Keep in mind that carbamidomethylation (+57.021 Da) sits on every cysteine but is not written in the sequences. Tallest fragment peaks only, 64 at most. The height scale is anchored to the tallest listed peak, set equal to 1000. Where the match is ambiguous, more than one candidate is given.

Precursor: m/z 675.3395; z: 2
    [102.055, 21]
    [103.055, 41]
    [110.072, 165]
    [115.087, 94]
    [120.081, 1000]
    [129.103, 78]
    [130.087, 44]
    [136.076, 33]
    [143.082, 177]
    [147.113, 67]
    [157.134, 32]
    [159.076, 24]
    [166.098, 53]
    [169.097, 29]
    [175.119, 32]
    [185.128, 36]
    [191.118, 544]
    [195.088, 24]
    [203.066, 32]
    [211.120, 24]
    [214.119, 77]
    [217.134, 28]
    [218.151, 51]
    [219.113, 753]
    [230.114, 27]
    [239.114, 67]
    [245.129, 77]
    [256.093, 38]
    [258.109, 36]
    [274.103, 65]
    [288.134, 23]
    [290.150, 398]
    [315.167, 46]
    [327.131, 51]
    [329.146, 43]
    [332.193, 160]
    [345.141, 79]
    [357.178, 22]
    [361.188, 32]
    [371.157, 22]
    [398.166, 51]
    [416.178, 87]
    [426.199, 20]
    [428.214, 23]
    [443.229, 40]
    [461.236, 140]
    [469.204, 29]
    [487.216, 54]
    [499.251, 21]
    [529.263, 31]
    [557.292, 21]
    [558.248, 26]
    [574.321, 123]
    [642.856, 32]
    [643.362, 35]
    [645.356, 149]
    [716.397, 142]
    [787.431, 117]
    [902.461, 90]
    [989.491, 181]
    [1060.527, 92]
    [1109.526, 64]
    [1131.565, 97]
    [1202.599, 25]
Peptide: FAAASDAAALENAK
Est. probability: 99%
Formula: C58H92N16O21
Backbone bonds with an ion: 13 of 13
Protein match: Phenylalanine--tRNA ligase alpha subunit (pheS, Q7WKR5)
Species: Bordetella bronchiseptica
Neutral mass: 1348.664 Da
Order not fixed by the main ion series: none
Assignments: 147.113 -> y1; 218.151 -> y2; 332.193 -> y3; 461.236 -> y4; 574.321 -> y5; 645.356 -> y6; 716.397 -> y7; 787.431 -> y8; 902.461 -> y9; 989.491 -> y10; 1060.527 -> y11; 1131.565 -> y12; 1202.599 -> y13; 219.113 -> b2; 290.150 -> b3; 361.188 -> b4; 129.103 -> y1-H2O; 130.087 -> y1-NH3; 315.167 -> y3-NH3; 443.229 -> y4-H2O; 557.292 -> y5-NH3; 191.118 -> a2; 115.087 -> int AA-CO; 143.082 -> int AA; 157.134 -> int AL-CO; 159.076 -> int AS; 185.128 -> int AL; 203.066 -> int SD; 214.119 -> int AAA; 230.114 -> int AAS; 256.093 -> int ASD-H2O; 258.109 -> int DAA; 274.103 -> int ASD; 329.146 -> int DAAA; 345.141 -> int AASD; 357.178 -> int LEN; 428.214 -> int ALEN; 102.055 -> imm E; 120.081 -> imm F

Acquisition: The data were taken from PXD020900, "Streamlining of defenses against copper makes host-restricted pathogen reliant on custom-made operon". Species sampled: Bordetella bronchiseptica. Conditions of this sample: material: cells; medium: Stainer-Scholte medium. Cleavage enzyme: trypsin. The mass spectrometer was Q Exactive.